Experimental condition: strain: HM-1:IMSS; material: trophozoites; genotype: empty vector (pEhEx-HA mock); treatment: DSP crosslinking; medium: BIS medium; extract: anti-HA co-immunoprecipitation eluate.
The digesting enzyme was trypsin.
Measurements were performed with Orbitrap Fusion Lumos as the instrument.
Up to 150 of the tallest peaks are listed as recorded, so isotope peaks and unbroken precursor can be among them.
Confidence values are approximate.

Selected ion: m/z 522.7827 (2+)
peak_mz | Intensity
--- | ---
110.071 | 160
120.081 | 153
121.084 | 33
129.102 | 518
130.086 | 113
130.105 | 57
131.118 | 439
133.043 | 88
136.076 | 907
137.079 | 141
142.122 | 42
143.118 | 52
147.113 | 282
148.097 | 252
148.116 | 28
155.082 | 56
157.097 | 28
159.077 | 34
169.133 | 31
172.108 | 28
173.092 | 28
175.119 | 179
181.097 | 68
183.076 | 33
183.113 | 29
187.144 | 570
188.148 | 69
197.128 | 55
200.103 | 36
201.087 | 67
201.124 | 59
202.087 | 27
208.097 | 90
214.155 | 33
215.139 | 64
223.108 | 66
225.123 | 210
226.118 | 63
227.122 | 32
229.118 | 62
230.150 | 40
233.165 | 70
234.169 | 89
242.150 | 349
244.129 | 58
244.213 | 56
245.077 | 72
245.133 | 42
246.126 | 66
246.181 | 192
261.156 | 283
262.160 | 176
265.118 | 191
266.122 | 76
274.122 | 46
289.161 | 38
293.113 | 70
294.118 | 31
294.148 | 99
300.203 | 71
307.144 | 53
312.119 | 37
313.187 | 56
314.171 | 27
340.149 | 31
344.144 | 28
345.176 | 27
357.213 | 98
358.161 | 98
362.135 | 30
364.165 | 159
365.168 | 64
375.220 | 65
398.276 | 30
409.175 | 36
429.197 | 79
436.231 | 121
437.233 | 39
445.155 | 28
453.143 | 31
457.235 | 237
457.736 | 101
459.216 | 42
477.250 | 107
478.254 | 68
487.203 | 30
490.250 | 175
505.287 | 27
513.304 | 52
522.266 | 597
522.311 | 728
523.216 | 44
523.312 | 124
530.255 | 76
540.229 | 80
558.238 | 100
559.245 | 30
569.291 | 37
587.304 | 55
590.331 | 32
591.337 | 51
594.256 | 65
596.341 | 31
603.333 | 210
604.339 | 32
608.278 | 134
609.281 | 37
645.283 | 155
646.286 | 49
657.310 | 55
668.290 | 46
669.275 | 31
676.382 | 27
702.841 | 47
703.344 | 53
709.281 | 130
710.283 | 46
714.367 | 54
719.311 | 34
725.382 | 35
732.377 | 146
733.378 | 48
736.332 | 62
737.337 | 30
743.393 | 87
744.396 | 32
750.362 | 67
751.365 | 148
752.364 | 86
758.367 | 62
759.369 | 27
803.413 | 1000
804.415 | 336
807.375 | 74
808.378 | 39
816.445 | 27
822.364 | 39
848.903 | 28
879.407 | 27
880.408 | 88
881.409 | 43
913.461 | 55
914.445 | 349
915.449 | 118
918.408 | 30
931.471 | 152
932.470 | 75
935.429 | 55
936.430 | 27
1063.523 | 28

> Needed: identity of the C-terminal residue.
Lysine, written K.

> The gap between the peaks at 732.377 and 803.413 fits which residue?
Subtraction gives 71.036, which matches the residue mass of alanine (A) (71.037).

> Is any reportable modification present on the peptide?
No, there is none to report.

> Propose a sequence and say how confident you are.
IQAELDEVK (confident, 99%)

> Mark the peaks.
129.10 y1-H2O+, 130.09 y1-NH3+, 130.11 y1-H2O+ isotope, 147.11 y1+, 148.12 y1+ isotope, 214.16 a2+, 225.12 b2-NH3+, 242.15 b2+, 246.18 y2+, 313.19 b3+, 314.17 internal AEL, 340.15 internal ELD-H2O, 344.14 internal DEV, 357.21 y3-H2O+, 358.16 internal ELD, 375.22 y3+, 429.20 internal AELD, 457.24 y8-H2O++, 457.74 y8-H2O++ isotope, 487.20 internal ELDE, 490.25 y4+, 603.33 y5+, 604.34 y5+ isotope, 714.37 y6-H2O+, 732.38 y6+, 733.38 y6+ isotope, 803.41 y7+, 804.42 y7+ isotope, 913.46 y8-H2O+, 914.45 y8-NH3+, 915.45 y8-NH3+ isotope, 931.47 y8+, 932.47 y8+ isotope
Likely also present: GVKLDTELDANDM[Oxidation]K [z=3] - 157.10 b2+, 294.15 y2+, 398.28 b4+, 409.18 y3+, 513.30 b5+, 523.22 y4+, 594.26 y5+, 709.28 y6+, 743.39 b7+, 822.36 y7+